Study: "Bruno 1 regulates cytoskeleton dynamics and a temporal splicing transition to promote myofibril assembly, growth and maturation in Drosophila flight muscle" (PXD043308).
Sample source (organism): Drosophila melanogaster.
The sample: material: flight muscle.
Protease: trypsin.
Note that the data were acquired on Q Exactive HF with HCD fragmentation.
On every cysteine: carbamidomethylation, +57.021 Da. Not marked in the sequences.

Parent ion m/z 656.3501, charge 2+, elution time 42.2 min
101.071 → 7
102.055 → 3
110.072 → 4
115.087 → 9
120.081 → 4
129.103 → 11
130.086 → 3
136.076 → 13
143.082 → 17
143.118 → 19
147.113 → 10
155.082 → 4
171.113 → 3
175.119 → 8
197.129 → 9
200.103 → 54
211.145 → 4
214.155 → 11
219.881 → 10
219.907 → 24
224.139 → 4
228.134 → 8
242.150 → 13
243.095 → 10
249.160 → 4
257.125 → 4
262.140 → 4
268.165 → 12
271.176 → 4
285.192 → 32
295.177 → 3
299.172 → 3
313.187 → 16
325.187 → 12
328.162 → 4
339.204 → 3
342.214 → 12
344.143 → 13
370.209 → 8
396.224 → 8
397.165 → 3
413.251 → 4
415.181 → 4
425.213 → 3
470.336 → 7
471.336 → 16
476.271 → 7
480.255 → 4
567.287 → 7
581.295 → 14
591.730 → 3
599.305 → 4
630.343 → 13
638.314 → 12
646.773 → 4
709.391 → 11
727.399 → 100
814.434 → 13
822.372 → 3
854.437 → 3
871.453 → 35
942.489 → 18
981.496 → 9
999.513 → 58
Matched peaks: y1 +K (147.11) | y2 +D (262.14) | y4 +TL (476.27) | y6 +PG (630.34) | y7 +P (727.40) | y8 +S (814.43) | y9 +G (871.45) | y10 +A (942.49) | y11 +G (999.51) | b2 +AA (143.08) | b3 +G (200.10) | b4 +L (313.19) | b5 +G (370.21) | y1-H2O (129.10) | y1-NH3 (130.09) | y7-H2O (709.39) | y11-H2O (981.50) | b4-H2O (295.18) | b7-H2O (480.26) | b8-H2O (567.29) | a2 (115.09) | a4 (285.19) | a5 (342.21) | internal GL-CO (143.12) | internal PG (155.08) | internal GL (171.11) | internal GLG (228.13) | internal AGL (242.15) | internal AGLG (299.17) | internal PPGTLD (581.30)
Peptide call: AAGLGAGSPPGTLDK
Confidence: high
Other contenders: -
Elemental formula: C56H94N16O20 | Theoretical neutral mass: 1310.6830 Da | Mass error: +2.0 ppm | Bonds covered: 11 of 14 | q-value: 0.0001 | Precursor neutral mass: 1310.686 Da | Residues the ladder does not order: P10-G11, T12-L13